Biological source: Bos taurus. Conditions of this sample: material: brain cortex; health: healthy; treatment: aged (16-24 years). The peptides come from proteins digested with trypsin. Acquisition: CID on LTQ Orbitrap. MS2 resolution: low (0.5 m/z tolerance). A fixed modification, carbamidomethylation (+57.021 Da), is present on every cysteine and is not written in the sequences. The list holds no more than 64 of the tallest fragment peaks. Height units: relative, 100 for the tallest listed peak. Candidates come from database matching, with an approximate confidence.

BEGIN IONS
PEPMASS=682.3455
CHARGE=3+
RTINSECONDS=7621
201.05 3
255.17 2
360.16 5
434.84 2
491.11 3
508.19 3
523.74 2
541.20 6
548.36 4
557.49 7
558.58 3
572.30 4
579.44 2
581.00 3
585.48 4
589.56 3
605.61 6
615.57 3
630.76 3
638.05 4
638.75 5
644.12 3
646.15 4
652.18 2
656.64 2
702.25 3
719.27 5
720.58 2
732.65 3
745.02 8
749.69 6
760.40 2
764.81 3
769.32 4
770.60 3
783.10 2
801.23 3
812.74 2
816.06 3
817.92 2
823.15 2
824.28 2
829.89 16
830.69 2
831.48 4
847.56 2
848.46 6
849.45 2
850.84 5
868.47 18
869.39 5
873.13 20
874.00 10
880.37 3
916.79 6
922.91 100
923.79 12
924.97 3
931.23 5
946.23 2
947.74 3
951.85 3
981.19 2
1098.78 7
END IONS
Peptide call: (-17.03)-QKGPDFLVTEVENGGSLGSK (confidence 0.99)
Mods: cyclisation to pyroglutamate on the N-terminus | Formula: C89H141N23O32 | Calculated mass: 2044.0113 Da | Share of listed intensity explained: 11% | Bond coverage: 4 of 19
Matched peaks:
b(8): 868.47
y(9): 848.46
b(8)+i: 869.39
y(8): 719.27
y(6): 548.36
y(12)^2: 589.56
y(9)+i: 849.45